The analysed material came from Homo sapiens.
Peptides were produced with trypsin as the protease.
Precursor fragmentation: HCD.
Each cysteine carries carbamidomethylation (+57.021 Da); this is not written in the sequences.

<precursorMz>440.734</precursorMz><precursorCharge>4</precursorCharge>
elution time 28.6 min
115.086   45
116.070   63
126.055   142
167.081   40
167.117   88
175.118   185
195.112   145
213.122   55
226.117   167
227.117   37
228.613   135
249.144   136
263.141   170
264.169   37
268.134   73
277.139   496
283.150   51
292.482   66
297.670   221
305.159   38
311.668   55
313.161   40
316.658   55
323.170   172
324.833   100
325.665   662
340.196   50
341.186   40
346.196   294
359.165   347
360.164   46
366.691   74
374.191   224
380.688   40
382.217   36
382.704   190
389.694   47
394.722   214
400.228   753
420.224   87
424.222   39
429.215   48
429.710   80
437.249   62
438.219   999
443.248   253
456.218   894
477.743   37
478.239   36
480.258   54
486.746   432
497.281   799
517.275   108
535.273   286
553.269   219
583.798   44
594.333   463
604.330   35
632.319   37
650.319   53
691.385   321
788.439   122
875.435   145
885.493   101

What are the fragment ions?
175.118 is y1 +R, 400.228 is y3 +PQ, 497.281 is y4 +P, 249.144 is y4++, 594.333 is y5 +P, 297.670 is y5++, 691.385 is y6 +P, 346.196 is y6++, 788.439 is y7 +P, 394.722 is y7++, 885.493 is y8 +P, 443.248 is y8++, 604.330 is y11++ +PPQ, 359.165 is b3 +SRD, 456.218 is b4 +P, 228.613 is b4++, 553.269 is b5 +P, 277.139 is b5++, 650.319 is b6 +P, 325.665 is b6++, 374.191 is b7++ +P, 875.435 is b8 +Q, 438.219 is b8++, 486.746 is b9++ +P, 535.273 is b10++ +P, 583.798 is b11++ +P, 632.319 is b12++ +P, 382.217 is y3-H2O, 480.258 is y4-NH3, 268.134 is b5-H2O++, 316.658 is b6-H2O++, 429.215 is b8-H2O++, 429.710 is b8-NH3++, 477.743 is b9-H2O++, 167.117 is int. PP-CO, 195.112 is int. PP, 226.117 is int. PQ, 323.170 is int. PPQ, 420.224 is int. PPPQ, 517.275 is int. PPPPQ

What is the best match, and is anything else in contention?
SRDPPPPQPPPPPPQR (prob. 99%)

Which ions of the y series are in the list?
y1, y3, y4, y5, y6, y7, y8 and y11.